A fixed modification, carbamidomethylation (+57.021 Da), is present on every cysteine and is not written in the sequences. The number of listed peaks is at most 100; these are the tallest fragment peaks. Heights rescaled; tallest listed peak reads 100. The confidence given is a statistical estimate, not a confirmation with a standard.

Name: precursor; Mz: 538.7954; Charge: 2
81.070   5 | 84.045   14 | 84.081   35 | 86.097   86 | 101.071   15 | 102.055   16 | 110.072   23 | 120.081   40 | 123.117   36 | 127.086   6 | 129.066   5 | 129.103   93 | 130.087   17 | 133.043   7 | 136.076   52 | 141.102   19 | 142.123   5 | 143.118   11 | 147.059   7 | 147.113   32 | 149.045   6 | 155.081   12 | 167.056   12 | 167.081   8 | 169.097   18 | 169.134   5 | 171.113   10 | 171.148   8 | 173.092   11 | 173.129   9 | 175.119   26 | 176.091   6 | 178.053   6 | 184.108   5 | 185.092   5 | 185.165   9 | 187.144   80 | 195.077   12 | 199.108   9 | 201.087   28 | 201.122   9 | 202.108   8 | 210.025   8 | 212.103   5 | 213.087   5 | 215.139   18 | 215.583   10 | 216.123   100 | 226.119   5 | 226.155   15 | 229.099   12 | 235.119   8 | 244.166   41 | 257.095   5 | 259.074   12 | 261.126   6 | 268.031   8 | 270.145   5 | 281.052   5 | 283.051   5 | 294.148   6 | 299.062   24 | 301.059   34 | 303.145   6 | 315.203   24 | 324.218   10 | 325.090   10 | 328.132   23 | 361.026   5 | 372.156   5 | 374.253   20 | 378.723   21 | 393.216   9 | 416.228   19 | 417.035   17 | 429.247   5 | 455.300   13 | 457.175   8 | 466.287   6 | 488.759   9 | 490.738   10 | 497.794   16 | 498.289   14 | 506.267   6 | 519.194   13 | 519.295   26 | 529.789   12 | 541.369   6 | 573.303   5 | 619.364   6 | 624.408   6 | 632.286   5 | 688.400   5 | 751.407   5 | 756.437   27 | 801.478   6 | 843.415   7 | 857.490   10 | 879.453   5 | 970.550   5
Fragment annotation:
y1 +K	147.11
y2 +P	244.17
y3 +A	315.20
y5 +IL	541.37
y6 +M(ox)	688.40
y7 +I	801.48
y1-18	129.10
y1-17	130.09
y2-18	226.16
y6-64	624.41
b2-64	212.10
b2-17	259.07
b3-17	372.16
b4-17	519.19
b5-17	632.29
a1	101.07
prec-18^2	529.79
imm(Q-17)	84.05
imm(K-17)	84.08
imm(L/I)	86.10
Call: QM(ox)IM(ox)ILAPK 0.99
Mods: oxidation on M2 and oxidation on M4
Formula: C47H85N11O13S2
Matched intensity: 28%
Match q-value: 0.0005
Neutral mass: 1075.576 Da

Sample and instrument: Digest: trypsin. Instrument and fragmentation method: Q Exactive HF-X, HCD.